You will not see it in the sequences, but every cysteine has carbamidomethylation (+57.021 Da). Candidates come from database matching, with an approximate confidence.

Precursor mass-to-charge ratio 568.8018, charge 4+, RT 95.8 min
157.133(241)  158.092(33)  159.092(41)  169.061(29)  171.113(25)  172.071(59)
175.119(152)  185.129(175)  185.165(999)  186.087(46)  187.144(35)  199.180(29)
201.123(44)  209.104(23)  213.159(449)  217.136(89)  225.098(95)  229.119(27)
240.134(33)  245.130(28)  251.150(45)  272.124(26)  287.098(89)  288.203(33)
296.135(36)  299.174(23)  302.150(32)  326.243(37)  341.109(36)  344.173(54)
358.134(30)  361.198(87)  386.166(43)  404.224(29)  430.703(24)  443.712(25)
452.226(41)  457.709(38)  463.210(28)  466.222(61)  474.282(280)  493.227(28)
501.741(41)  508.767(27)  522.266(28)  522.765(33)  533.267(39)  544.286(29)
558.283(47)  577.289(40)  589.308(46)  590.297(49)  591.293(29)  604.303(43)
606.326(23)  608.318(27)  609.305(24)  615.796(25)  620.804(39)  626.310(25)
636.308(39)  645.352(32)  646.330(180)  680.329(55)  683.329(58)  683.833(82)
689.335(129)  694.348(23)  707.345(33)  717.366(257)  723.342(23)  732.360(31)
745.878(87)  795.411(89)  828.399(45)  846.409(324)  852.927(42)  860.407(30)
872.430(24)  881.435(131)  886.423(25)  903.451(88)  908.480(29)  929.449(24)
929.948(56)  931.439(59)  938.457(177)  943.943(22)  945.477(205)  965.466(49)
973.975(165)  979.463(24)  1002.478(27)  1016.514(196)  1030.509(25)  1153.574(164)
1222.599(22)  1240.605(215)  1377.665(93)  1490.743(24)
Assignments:
175.12	y1
361.20	y2
474.28	y3
589.31	y4
646.33	y5
717.37	y6
846.41	y7
945.48	y8
1016.51	y9
1153.57	y10
577.29	y10++
1240.61	y11
620.80	y11++
1377.67	y12
689.34	y12++
1490.74	y13
745.88	y13++
795.41	y14++
852.93	y15++
881.44	y16++
938.46	y17++
973.98	y18++
1030.51	y19++
213.16	b2
326.24	b3
158.09	y1-NH3
344.17	y2-NH3
828.40	y7-H2O
1222.60	y11-H2O
680.33	y12-H2O++
872.43	y16-H2O++
929.45	y17-H2O++
929.95	y17-NH3++
965.47	y18-NH3++
185.17	a2
157.13	int. LA-CO
171.11	int. AV
172.07	int. NG
185.13	int. LA
186.09	int. AN
201.12	int. VE-CO
209.10	int. HA
225.10	int. HS
229.12	int. VE
251.15	int. LH
272.12	int. GDV
287.10	int. NGD
296.14	int. SHA
358.13	int. ANGD
386.17	int. NGDV
159.09	immonium W
Potential peptides:
1. IVLANGDVLHSHAVEAGDIWR: firm, 99%
Modifications: none; Theoretical neutral mass: 2271.1760 Da; Share of listed intensity explained: 77%; Cleavages seen: 19 of 20; From protein: Isocitrate dehydrogenase [NADP] (icd, Q5LKR6); Residues: 437-457; Species: Ruegeria pomeroyi; Neutral mass: 2271.178 Da

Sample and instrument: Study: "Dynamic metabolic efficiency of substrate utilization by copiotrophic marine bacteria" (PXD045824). The study covers Alteromonas macleodii and Ruegeria pomeroyi DSS-3. Proteins were subjected to digestion with trypsin. Measured on Orbitrap Fusion.